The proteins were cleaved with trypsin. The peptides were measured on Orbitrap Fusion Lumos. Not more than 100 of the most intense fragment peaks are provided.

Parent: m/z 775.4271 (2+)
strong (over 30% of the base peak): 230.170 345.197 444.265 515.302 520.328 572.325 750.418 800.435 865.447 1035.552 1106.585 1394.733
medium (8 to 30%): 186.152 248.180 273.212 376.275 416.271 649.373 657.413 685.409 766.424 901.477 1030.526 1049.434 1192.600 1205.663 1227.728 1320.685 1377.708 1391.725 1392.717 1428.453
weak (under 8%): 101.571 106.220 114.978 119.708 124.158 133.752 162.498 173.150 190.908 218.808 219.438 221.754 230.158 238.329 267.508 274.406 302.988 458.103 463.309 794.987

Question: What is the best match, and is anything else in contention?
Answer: [+229.1629]-DVAGLDTEGSK[+229.1629] [high]

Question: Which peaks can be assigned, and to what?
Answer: 376.275 (y1 +K[+229.1629]), 463.309 (y2 +S), 520.328 (y3 +G), 649.373 (y4 +E), 750.418 (y5 +T), 865.447 (y6 +D), 1035.552 (y8 +GL), 1106.585 (y9 +A), 1205.663 (y10 +V), 345.197 (b1 +[+229.1629]-D), 444.265 (b2 +V), 515.302 (b3 +A), 572.325 (b4 +G), 685.409 (b5 +L), 800.435 (b6 +D), 901.477 (b7 +T), 1030.526 (b8 +E), 416.271 (a2), 657.413 (a5), 766.424 (precursor-H2O^2), 230.170 (intact tag)

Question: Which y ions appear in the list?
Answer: y1, y2, y3, y4, y5, y6, y8, y9 and y10.

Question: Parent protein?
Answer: C-Jun-amino-terminal kinase-interacting protein 4 (SPAG9, A0A8I3NZN0), residues 719 to 729 (not unique: other genes encoding it, 4).

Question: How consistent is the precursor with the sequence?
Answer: Using the theoretical m/z of 775.4273, one obtains an error of -0.3 ppm.